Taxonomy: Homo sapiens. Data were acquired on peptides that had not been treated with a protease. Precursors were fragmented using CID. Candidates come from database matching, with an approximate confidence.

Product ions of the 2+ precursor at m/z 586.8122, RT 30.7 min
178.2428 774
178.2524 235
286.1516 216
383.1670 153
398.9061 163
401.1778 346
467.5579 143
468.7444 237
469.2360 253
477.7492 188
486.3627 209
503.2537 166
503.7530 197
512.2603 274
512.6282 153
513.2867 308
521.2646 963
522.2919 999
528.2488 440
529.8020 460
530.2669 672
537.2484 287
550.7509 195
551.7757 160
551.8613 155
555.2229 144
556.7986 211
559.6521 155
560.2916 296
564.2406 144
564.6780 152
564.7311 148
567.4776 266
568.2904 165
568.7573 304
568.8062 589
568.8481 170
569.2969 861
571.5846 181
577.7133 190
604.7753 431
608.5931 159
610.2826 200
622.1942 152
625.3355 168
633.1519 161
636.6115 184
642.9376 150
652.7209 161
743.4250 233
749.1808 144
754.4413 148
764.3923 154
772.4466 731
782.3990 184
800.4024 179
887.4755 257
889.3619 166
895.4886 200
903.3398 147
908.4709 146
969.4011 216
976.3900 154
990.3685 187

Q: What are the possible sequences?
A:
  ERDRLFHSL - 99%

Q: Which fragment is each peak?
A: [(286.1516, "b2"), (383.1670, "b3-H2O"), (401.1778, "b3"), (468.7444, "b7-H2O^2+"), (469.2360, "b7-NH3^2+"), (477.7492, "b7^2+"), (512.2603, "b8-H2O^2+"), (513.2867, "y8-H2O^2+"), (521.2646, "b8^2+"), (522.2919, "y8^2+"), (754.4413, "y6-H2O"), (772.4466, "y6"), (800.4024, "b6-NH3"), (887.4755, "y7")]

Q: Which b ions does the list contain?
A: b2, b3, b7 and b8.

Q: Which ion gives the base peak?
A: m/z: 522.2919 | Ion: y8^2+ | Description: the last 8 residues (RDRLFHSL), charge 2+

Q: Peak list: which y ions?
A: y6, y7 and y8.

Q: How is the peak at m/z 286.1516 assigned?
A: The peak at m/z 286.1516 belongs to b2, i.e. the first 2 residues (ER), charge 1+.